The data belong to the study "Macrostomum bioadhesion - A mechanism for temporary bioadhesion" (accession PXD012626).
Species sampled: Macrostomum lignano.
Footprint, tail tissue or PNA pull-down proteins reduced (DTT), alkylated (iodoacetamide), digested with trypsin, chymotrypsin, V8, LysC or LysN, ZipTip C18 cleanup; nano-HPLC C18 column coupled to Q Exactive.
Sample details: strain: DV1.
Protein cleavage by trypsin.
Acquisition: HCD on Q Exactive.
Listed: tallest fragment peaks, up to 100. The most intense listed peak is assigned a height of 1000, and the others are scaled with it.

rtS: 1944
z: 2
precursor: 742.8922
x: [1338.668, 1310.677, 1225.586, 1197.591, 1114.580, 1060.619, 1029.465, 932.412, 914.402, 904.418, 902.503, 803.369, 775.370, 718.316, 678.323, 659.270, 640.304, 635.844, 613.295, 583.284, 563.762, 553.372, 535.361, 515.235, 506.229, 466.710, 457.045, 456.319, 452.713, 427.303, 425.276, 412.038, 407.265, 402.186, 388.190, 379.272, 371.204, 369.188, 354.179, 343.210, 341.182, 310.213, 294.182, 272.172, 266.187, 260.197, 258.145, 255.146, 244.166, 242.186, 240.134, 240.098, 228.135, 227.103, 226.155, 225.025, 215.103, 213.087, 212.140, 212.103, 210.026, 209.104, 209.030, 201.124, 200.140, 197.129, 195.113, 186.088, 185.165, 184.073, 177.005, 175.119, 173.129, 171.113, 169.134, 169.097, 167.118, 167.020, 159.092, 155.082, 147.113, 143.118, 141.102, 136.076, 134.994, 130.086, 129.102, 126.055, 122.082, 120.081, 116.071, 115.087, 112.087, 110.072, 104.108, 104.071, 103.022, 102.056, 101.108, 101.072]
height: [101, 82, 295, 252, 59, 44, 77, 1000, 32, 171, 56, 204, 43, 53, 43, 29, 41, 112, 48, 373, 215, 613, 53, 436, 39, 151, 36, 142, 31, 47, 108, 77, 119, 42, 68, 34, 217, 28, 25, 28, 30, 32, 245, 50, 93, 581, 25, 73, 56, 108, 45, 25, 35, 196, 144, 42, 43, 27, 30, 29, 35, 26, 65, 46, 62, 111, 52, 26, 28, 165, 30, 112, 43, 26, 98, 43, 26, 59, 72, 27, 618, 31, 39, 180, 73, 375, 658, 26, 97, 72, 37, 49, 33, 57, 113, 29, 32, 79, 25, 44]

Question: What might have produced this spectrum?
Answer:
  VDRPDGYEPPVLK | 0.99

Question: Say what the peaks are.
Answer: 101.108 [imm(K)], 102.056 [imm(E)], 112.087 [imm(R-NH3)], 129.102 [y1-H2O], 130.086 [y1-NH3], 136.076 [imm(Y)], 147.113 [y1], 167.118 [int. PP-CO], 169.134 [int. PV-CO], 195.113 [int. PP], 197.129 [int. PV], 213.087 [int. PD], 215.103 [b2], 227.103 [int. EP], 242.186 [y2-H2O], 260.197 [y2], 294.182 [int. PPV], 310.213 [int. PVL], 343.210 [a3], 354.179 [b3-NH3], 369.188 [int. DRP], 371.204 [b3], 402.186 [b7++], 407.265 [int. PPVL], 456.319 [y4], 466.710 [b8++], 506.229 [b9-H2O++], 515.235 [b9++], 553.372 [y5], 563.762 [b10++], 583.284 [b5], 613.295 [b11++], 635.844 [y11++], 640.304 [b6], 659.270 [int. PDGYEP], 775.370 [a7], 803.369 [b7], 902.503 [y8], 904.418 [a8], 914.402 [b8-H2O], 932.412 [b8], 1029.465 [b9], 1114.580 [y10], 1197.591 [a11], 1225.586 [b11], 1310.677 [a12], 1338.668 [b12]

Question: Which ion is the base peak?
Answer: What appears at m/z 932.412 is b8, namely the first 8 residues (VDRPDGYE), charge 1+.

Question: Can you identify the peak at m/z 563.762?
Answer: m/z 563.762 is due to b10++, that is, the first 10 residues (VDRPDGYEPP), charge 2+.

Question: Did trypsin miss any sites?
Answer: It has none.

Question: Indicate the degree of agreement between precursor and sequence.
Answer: Taking 742.8908 as the calculated m/z, the error equals +1.9 ppm.